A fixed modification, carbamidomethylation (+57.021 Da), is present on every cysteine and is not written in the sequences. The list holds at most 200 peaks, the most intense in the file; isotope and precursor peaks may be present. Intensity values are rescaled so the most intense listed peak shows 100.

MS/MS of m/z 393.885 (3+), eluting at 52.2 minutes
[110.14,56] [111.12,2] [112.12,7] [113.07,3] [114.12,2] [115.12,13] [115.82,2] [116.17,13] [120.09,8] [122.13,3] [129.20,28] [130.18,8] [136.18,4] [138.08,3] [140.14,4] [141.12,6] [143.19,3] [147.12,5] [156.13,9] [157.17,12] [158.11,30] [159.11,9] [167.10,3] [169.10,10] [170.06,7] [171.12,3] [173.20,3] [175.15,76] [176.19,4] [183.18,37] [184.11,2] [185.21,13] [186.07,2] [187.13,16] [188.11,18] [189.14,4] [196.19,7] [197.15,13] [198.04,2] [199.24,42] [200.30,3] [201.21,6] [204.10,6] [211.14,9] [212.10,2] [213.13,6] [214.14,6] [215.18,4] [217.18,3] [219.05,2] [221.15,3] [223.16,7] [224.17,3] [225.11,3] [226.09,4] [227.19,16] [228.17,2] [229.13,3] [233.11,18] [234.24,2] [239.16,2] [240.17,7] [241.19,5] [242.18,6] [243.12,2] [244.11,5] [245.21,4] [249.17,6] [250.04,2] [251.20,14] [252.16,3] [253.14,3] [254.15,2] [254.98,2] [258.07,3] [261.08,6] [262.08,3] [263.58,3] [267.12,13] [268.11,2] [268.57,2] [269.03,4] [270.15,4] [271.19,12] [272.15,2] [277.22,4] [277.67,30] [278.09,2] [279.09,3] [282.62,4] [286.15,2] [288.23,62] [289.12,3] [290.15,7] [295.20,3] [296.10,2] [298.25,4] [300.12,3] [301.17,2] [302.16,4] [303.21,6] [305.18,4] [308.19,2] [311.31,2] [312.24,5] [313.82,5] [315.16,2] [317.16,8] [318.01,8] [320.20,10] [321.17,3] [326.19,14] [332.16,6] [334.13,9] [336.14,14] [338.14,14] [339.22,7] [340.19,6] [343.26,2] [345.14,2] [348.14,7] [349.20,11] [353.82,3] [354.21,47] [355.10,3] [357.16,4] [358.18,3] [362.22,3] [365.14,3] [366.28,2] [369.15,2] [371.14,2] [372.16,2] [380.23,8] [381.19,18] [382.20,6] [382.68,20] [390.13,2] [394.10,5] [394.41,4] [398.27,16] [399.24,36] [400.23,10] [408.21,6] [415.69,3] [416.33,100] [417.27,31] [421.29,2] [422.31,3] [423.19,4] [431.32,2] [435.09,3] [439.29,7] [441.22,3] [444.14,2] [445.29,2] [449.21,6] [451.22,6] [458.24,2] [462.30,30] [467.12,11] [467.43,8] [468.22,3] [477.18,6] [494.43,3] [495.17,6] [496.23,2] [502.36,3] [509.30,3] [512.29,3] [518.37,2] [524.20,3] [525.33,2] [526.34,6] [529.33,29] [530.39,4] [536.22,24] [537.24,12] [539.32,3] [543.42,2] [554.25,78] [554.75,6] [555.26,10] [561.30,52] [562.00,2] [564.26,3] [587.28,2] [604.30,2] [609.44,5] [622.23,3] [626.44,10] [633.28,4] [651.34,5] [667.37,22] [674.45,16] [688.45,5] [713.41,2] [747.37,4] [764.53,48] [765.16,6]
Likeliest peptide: SEHLSPLQLR
Conf.: confident
Modified residues: none
Chemical formula: C51H86N16O16
Calculated mass: 1178.6408 Da
Intensity explained: 41%
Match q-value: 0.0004
Species: Prymnesium parvum
Neutral mass: 1178.633 Da
Assigned peaks: y1 at 175.15, y2 at 288.23, y3 at 416.33, y4 at 529.33, y5 at 626.44, b3 at 354.21, b5 at 554.25, b5(2+) at 277.67, b6 at 651.34, b7 at 764.53, b7(2+) at 382.68, y1-18 at 157.17, y1-17 at 158.11, y2-17 at 271.19, y3-18 at 398.27, y3-17 at 399.24, b3-18 at 336.14, a3 or b6(2+) at 326.19, H immonium at 110.14, b3 13C at 355.10, y3-17 13C at 400.23, y3 13C at 417.27, y4 13C at 530.39

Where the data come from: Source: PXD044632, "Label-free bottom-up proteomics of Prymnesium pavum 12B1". Species sampled: Prymnesium parvum. Experimental condition: strain: 12B1; material: lyophilized cell pellet; extract: tryptic peptides (urea/SDS lysate). Enzyme: trypsin. Instrument: Orbitrap Fusion (fragmentation by HCD). Fragment m/z values are accurate only to about 0.5.